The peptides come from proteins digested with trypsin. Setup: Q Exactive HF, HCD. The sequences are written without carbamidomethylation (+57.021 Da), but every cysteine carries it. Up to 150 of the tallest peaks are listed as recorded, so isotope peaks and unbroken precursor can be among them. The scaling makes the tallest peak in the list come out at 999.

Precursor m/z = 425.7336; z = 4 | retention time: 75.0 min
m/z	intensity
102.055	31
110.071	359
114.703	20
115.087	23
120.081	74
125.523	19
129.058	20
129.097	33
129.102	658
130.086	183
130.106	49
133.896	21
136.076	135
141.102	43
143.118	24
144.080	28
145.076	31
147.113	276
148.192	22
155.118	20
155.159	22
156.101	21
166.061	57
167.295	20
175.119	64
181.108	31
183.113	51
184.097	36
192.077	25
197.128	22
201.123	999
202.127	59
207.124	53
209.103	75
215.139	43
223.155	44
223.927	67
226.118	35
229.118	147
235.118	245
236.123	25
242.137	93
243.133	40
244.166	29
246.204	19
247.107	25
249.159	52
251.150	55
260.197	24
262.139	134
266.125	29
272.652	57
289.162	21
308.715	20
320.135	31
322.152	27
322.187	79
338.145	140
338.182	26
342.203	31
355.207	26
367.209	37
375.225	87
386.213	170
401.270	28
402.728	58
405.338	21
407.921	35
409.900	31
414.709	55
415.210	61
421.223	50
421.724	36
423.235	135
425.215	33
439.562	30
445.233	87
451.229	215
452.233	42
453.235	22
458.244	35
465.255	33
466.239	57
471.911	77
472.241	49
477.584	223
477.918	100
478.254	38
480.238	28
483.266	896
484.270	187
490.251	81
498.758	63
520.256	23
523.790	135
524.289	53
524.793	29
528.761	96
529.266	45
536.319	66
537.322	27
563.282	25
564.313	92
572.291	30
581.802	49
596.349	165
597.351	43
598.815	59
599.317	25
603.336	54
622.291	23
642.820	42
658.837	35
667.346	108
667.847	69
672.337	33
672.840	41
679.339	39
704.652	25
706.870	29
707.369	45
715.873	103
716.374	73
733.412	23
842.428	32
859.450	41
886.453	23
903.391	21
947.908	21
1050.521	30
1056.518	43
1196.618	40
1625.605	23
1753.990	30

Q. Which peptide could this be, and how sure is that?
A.
#1 LGVPHSLHQQLDLDK - 0.99

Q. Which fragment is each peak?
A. 147.113 [y(1)], 262.139 [y(2)], 375.225 [y(3)], 490.251 [y(4)], 603.336 [y(5)], 859.450 [y(7)], 498.758 [y(8)²⁺], 1196.618 [y(10)], 598.815 [y(10)²⁺], 667.346 [y(11)²⁺], 445.233 [y(11)³⁺], 715.873 [y(12)²⁺], 477.584 [y(12)³⁺], 129.102 [y(1)-H2O], 130.086 [y(1)-NH3], 472.241 [y(4)-H2O], 842.428 [y(7)-NH3], 421.223 [y(7)-H2O²⁺], 658.837 [y(11)-NH3²⁺], 706.870 [y(12)-H2O²⁺], 143.118 [a(2)], 322.152 [internal PHS], 338.182 [internal HSL], 466.239 [internal SLHQ], 572.291 [internal PHSLH], 110.071 [imm. H], 130.106 [y(1)-H2O iso1], 421.724 [y(7)-H2O²⁺ iso1], 477.918 [y(12)³⁺ iso1], 478.254 [y(12)³⁺ iso2], 599.317 [y(10)²⁺ iso1], 667.847 [y(11)²⁺ iso1], 707.369 [y(12)-H2O²⁺ iso1], 716.374 [y(12)²⁺ iso1]
Likely interfering peptide: DLLEAHIPPGGR/3 at m/z 425.57, with 175.119 [y(1)], 229.118 [b(2)], 289.162 [y(3)], 342.203 [b(3)], 386.213 [y(4)], 483.266 [y(5)], 596.349 [y(6)], 679.339 [b(6)], 733.412 [y(7)]